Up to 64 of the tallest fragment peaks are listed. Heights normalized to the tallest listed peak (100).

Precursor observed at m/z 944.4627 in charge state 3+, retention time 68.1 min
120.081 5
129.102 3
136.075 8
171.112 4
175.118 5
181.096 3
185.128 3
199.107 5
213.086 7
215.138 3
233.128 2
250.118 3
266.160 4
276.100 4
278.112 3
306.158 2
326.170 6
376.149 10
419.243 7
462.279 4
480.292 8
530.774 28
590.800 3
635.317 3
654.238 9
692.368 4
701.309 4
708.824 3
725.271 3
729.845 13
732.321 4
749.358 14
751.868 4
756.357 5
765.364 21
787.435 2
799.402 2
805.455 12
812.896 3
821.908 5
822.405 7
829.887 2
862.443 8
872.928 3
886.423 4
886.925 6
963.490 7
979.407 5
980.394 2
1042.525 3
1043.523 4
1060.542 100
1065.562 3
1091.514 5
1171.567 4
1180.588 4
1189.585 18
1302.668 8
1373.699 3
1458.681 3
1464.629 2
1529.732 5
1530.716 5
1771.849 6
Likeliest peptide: KHTLPDLPYDYDALEPTINTDIMR
Assignment confidence: very high, 99%
Runners-up: none in contention
PTMs: none; Elemental formula: C126H195N31O41S; Error: -6.5 ppm; Explained intensity: 88%; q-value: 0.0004; From protein: Superoxide dismutase (LOC116292528, A0A6P8HSS1); Precursor neutral mass: 2830.366 Da; Order not fixed by the main ion series: K1-H2, T3-L4, P5-D6, P8-Y9, Y11-D12, T20-D21
Annotated peaks: 175.118 y1, 306.158 y2, 419.243 y3, 635.317 y5, 749.358 y6, 862.443 y7, 963.490 y8, 1060.542 y9, 530.774 y9^2, 1189.585 y10, 1302.668 y11, 1373.699 y12, 266.160 b2, 480.292 b4, 692.368 b6, 805.455 b7, 1065.562 b9, 1180.588 b10, 590.800 b10^2, 1458.681 b12, 729.845 b12^2, 1529.732 b13, 765.364 b13^2, 821.908 b14^2, 1771.849 b15, 886.423 b15^2, 1042.525 y9-H2O, 1043.523 y9-NH3, 1171.567 y10-H2O, 462.279 b4-H2O, 787.435 b7-H2O, 756.357 b13-H2O^2, 812.896 b14-H2O^2, 171.112 int(PT-CO), 181.096 int(PT-H2O), 185.128 int(AL), 199.107 int(PT), 213.086 int(PD), 215.138 int(TL), 326.170 int(LPD), 376.149 int(PYD), 654.238 int(PYDYD), 701.309 int(PDLPYD), 725.271 int(PYDYDA), 136.075 Y immonium, 822.405 b14^2 M+1, 886.925 b15^2 M+1

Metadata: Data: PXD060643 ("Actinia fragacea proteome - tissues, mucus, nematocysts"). Taxon: Actinia fragacea. Sample conditions: material: nematocysts; extract: SDT buffer protein extract, trypsin digest. Protease for the digest: trypsin. MS/MS acquired on Q Exactive HF.